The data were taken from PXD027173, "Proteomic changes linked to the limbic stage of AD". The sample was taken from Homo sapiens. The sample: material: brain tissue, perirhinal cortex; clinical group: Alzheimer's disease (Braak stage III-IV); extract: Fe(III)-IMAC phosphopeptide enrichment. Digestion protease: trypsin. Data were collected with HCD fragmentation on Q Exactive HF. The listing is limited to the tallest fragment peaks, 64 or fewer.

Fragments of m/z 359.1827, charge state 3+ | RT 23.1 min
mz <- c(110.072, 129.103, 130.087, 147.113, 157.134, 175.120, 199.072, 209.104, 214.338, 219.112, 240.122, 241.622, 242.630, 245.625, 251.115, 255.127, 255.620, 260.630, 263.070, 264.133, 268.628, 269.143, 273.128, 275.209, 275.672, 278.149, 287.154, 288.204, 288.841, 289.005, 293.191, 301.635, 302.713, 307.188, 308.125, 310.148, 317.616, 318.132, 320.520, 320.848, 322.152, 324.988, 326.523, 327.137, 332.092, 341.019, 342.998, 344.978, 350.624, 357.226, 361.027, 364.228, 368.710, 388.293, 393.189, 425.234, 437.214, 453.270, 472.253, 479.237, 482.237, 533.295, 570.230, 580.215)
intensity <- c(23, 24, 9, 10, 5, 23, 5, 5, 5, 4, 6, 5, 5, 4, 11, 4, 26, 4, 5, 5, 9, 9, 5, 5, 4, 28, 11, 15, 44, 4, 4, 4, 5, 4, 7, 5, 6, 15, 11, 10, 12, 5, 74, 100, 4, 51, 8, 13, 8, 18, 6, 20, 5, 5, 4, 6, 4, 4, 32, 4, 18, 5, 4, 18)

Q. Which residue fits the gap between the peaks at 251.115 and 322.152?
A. The gap comes to 71.037. The residue that fits is alanine (A), residue mass 71.037.

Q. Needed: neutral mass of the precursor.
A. With 1.00728 as the proton mass, (m/z − 1.00728) × 3 = 1074.526 Da.

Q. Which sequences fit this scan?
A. [Acetyl]-AHAAS[Phospho]QLKK - very high, 99%

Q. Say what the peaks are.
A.
y1	147.11
y2	275.21
y3	388.29
b2	251.12
b3	322.15
b4	393.19
y1-H2O	129.10
y1-NH3	130.09
y5-H3PO4^2+	293.19
y7-H3PO4^2+	364.23
parent-H3PO4^3+	326.52
Imm-H	110.07

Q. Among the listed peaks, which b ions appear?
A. b2, b3 and b4.

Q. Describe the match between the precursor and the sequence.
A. The m/z calculates to 359.1814, so the error is +3.7 ppm.